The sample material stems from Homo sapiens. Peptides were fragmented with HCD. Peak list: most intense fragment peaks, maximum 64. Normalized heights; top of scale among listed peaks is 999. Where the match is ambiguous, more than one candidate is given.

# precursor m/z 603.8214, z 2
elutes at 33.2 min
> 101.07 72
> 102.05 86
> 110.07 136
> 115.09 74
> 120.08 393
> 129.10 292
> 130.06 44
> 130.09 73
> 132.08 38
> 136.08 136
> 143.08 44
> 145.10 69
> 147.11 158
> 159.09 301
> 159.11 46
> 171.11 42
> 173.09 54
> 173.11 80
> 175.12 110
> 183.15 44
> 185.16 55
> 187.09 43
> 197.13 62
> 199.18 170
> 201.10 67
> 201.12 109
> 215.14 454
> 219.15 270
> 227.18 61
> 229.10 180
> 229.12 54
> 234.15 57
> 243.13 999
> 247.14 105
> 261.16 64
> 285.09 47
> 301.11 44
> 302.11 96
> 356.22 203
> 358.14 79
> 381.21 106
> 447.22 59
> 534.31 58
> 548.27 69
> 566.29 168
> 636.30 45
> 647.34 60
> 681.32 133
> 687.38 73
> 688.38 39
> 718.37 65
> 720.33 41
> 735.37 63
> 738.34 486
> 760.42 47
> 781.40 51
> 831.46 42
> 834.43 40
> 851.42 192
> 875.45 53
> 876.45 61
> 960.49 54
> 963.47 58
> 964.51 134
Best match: IELIGN(deam)GQFSK, confident
Elemental formula: C54H87N13O18 | Calculated mass: 1205.6292 Da | Precursor mass error: -0.8 ppm | Intensity explained: 58% | Protein: Switch-associated protein 70 (SWAP70, Q9UH65) | Residues: 179-189 | Neutral mass: 1205.628 Da | Residues whose order the peaks leave open: I1-E2, G7-Q8
Peaks accounted for: 243.13 -> b2+, 738.34 -> y7+, 215.14 -> a2+, 120.08 -> F immonium, 129.10 -> y1-H2O+, 356.22 -> b3+, 851.42 -> y8+, 199.18 -> internal LI-CO, 566.29 -> y5+, 147.11 -> y1+, 964.51 -> y9+, 681.32 -> y6+, 381.21 -> y3+, 102.05 -> E immonium, 358.14 -> internal GN(deam)GQ, 130.09 -> y1-NH3+, 101.07 -> Q immonium, 227.18 -> internal LI, 234.15 -> y2+, 301.11 -> internal N(deam)GQ, 171.11 -> internal IG, 720.33 -> y7-H2O+